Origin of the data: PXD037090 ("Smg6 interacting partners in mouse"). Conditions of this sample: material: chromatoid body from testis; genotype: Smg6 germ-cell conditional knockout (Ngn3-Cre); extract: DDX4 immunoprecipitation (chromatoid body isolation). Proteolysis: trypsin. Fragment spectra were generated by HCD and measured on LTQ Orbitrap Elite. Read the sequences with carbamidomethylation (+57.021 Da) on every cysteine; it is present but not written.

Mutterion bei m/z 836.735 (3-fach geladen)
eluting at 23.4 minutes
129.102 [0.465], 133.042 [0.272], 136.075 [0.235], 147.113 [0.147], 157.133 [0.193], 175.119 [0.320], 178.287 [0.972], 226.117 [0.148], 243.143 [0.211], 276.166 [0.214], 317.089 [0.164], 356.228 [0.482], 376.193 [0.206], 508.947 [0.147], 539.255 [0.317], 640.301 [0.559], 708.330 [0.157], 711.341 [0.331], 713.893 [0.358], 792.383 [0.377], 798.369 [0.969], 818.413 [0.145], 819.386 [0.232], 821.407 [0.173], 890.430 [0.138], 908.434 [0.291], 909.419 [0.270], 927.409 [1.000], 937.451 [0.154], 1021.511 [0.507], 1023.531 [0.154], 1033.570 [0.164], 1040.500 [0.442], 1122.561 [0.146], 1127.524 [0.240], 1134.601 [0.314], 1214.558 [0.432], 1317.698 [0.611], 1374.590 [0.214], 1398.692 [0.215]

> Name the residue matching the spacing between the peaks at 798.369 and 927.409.
That is a gap of 129.040, so it matches glutamate (E) (residue mass 129.043).

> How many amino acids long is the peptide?
22 amino acid residues.

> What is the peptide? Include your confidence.
AIEKYSESLLCSSLESATYSNR
Estimated confidence: near certain
Close rivals: -

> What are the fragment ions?
Imm-C(cam) (133.042), Imm-Y (136.075), a2 (157.133), y1 (175.119), y3 (376.193), y4 (539.255), y5 (640.301), y6 (711.341), y7 (798.369), b7 (821.407), b8-H2O (890.430), b8 (908.434), y8 (927.409), b9 (1021.511), y9 (1040.500), y10 (1127.524), b10 (1134.601), y11 (1214.558), y12 (1374.590)

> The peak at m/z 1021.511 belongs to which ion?
m/z 1021.511, ion b9, the first 9 residues (AIEKYSESL), charge 1+.